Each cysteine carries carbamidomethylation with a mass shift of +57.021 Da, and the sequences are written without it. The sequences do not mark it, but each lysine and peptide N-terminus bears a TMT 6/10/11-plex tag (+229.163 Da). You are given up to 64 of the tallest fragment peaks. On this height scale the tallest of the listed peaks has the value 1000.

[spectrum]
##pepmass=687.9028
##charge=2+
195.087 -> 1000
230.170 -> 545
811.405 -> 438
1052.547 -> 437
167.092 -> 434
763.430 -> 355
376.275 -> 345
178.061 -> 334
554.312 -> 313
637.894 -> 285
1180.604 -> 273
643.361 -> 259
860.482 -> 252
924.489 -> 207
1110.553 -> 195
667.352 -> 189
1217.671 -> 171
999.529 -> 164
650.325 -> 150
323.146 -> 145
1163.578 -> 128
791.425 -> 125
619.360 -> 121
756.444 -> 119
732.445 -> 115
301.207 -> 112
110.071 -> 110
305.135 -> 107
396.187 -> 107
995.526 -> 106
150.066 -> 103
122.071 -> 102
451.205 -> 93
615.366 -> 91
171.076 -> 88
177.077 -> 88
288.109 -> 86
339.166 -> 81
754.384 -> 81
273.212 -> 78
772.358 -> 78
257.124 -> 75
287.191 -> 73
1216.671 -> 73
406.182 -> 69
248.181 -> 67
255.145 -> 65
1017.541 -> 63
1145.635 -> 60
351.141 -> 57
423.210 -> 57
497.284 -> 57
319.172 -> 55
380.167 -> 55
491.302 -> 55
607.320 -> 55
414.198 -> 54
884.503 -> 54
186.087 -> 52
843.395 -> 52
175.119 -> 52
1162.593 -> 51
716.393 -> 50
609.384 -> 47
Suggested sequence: ADQVLQDK
Confidence in the match: 90%
Mods: only the fixed ones
Theoretical neutral mass: 1373.7920 Da
Precursor error: -0.7 ppm
Matched intensity: 21%
Matched peaks:
  230.17 tag ion
  273.21 a(1)
  301.21 b(1)
  376.28 y(1)
  491.30 y(2)
  615.37 a(4)
  619.36 y(3)
  643.36 b(4)
  732.45 y(4)
  756.44 b(5)
  884.50 b(6)
  999.53 b(7)

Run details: Peptides were produced with trypsin as the protease. Instrument = Orbitrap Fusion Lumos.